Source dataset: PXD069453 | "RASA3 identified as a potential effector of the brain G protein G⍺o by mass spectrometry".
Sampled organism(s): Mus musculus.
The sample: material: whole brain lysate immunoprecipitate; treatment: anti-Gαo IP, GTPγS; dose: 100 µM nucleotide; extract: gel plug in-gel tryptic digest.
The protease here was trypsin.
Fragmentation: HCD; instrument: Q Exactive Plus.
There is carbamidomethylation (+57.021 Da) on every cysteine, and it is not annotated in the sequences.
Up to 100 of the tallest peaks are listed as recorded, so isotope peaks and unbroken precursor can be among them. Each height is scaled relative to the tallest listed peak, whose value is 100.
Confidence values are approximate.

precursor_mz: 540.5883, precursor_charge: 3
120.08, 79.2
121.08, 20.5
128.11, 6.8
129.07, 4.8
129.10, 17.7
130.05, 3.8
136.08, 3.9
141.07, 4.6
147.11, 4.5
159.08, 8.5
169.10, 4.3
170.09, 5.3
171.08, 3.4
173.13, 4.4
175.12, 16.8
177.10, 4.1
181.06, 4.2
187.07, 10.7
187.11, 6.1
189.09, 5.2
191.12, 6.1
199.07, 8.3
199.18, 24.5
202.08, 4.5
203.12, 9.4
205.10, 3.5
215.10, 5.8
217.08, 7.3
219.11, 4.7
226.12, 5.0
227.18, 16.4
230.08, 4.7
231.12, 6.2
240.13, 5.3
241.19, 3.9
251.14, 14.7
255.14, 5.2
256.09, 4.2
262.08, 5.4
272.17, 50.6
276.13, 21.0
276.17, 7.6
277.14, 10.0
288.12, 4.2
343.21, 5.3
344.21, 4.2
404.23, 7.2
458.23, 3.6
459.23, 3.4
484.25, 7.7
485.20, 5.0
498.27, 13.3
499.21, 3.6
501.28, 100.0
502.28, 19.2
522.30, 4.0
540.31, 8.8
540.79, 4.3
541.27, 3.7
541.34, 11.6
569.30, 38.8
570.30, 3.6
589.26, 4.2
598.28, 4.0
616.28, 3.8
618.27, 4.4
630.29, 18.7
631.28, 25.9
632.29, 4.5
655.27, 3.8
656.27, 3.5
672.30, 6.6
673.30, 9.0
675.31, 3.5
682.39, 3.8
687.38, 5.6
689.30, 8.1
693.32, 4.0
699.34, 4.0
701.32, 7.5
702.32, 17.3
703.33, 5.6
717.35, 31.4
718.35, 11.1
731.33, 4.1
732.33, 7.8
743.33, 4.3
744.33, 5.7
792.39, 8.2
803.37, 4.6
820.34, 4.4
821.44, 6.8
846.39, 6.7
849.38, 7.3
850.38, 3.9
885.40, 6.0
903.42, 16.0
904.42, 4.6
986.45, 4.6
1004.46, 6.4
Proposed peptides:
1. VDNSSLTGESEPQTR (0.99)
Monoisotopic mass: 1618.7435 Da; Precursor error: -0.2 ppm; Share of listed intensity explained: 22%; Bond coverage: 7 of 14; Measured neutral mass: 1618.743 Da
Annotation: y_1 = 175.12, a_2 = 187.11, b_2 = 215.10, y_4(2+) = 251.14, y_2 = 276.17, int TGE = 288.12, y_3 = 404.23, y_4-17 = 484.25, b_5-18 = 485.20, y_4 = 501.28, y_4 iso1 = 502.28, b_6-18 = 598.28, b_7-18 = 699.34, y_7 = 846.39, y_9-18 = 986.45, y_9 = 1004.46